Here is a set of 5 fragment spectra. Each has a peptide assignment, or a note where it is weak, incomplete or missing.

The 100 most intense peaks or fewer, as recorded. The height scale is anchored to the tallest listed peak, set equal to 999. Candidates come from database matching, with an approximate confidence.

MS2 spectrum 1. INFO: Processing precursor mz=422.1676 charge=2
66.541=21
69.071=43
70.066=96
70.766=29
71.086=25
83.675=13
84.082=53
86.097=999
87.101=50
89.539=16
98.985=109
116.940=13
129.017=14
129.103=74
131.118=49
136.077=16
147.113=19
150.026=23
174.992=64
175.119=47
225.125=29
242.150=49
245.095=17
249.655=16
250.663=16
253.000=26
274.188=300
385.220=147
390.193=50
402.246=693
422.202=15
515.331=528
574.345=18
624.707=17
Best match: not identified

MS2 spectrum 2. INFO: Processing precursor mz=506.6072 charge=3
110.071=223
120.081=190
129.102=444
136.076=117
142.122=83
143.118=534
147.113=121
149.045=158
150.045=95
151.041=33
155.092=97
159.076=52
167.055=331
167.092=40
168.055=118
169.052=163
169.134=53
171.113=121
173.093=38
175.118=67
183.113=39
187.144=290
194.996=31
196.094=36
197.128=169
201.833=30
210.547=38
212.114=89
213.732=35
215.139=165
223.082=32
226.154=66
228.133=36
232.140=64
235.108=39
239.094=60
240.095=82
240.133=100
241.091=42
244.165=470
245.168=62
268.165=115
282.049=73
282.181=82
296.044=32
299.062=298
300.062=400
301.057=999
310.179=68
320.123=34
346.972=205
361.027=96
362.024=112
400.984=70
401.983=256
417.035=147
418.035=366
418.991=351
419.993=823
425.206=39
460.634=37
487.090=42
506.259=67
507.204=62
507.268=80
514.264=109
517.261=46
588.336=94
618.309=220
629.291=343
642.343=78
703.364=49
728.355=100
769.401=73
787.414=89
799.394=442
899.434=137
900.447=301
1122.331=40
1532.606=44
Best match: none found

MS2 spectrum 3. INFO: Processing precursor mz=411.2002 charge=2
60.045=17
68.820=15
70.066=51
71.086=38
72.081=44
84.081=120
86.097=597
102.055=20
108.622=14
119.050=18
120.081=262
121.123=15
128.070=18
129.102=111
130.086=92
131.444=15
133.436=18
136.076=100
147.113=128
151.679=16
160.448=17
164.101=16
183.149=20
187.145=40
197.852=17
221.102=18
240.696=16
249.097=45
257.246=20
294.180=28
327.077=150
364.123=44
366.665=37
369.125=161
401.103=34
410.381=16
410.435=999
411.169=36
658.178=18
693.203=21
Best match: no confident match

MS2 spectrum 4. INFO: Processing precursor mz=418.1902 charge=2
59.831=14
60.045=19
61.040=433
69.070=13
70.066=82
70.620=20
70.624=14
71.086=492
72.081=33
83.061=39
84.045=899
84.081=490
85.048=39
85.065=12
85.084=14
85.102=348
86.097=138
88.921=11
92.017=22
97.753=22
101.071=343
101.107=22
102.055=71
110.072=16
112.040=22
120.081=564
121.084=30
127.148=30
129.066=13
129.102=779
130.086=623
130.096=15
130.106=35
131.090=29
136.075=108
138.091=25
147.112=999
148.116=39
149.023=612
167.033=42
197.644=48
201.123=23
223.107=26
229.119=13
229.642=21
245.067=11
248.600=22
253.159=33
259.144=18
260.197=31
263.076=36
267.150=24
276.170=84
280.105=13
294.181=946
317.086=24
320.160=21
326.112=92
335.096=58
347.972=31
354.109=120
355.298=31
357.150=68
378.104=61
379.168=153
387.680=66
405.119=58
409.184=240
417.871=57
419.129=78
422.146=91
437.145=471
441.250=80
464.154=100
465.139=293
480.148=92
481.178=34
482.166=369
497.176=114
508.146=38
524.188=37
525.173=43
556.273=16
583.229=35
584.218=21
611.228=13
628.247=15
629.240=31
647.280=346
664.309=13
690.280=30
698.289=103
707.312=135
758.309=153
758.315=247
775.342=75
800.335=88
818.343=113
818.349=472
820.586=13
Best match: unassigned

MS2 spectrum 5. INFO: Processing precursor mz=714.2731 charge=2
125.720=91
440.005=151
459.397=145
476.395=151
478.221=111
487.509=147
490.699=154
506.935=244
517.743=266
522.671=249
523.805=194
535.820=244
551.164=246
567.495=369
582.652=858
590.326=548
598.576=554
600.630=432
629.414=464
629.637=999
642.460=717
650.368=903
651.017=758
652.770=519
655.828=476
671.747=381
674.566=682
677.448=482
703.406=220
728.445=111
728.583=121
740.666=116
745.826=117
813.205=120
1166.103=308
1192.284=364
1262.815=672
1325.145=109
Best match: none found

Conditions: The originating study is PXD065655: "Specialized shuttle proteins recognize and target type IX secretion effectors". This sample is of Flavobacterium johnsoniae origin. The protease used was trypsin. For these measurements the instrument was Q Exactive Plus. Fragment peaks have been charge-reduced to 1+ wherever their charge could be determined.